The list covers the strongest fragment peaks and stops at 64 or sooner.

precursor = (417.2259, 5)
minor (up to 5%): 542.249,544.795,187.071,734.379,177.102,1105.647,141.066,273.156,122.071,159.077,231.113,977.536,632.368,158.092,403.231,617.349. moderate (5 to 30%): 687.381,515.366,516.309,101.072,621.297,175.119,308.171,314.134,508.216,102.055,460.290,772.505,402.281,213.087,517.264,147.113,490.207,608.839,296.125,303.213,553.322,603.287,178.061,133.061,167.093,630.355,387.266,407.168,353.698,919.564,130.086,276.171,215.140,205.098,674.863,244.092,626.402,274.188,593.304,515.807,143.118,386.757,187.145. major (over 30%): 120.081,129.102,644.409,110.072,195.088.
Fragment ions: {"y1 +K": 147.113, "y2 +R": 303.213, "y3 +V": 402.281, "y4 +L": 515.366, "y5 +E": 644.409, "y6 +K": 772.505, "y6++": 386.757, "y7 +F": 919.564, "y7++": 460.290, "y9 +GE": 1105.647, "y9++": 553.322, "y10++ +Q": 617.349, "y11++ +N(deam)": 674.863, "b3 +LGH": 308.171, "b6 +PDT": 621.297, "b7 +L": 734.379, "y1-H2O": 129.102, "y1-NH3": 130.086, "y5-H2O": 626.402, "y8-H2O++": 515.807, "y10-NH3++": 608.839, "b6-H2O": 603.287, "a2": 143.118, "a6": 593.304, "internal GE-CO": 159.077, "internal GH-CO": 167.093, "internal GE": 187.071, "internal TL-CO": 187.145, "internal GH": 195.088, "internal PD": 213.087, "internal TL": 215.140, "internal N(deam)Q": 244.092, "internal FK": 276.171, "internal PDT-H2O": 296.125, "internal PDT": 314.134, "internal GHPD": 407.168, "internal PDTLN(deam)": 542.249, "Q immonium": 101.072, "E immonium": 102.055, "H immonium": 110.072, "F immonium": 120.081}
Candidates:
#1 LGHPDTLN(deam)QGEFKELVRK, probable, 90%
#2 LGHPDTLNQ(deam)GEFKELVRK, unlikely, 10%
The fragments leave the site open.
Modified residues: deamidation on N8
Explained intensity: 76%
Backbone bonds with an ion: 12 of 17
Protein match: Protein S100-A9 (S100A9, P06702)
Precursor neutral mass: 2081.093 Da
Order taken from the database: L1-H3, P4-T6, G10-E11

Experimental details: Sample species: Homo sapiens. Sample details: material: peripheral blood mononuclear cells; treatment: inflammatory stimulation; extract: cytoplasmic protein fraction; method: Q Exactive, shotgun LC-MS/MS. Protein digestion was performed with trypsin. MS2 fragmentation method: HCD.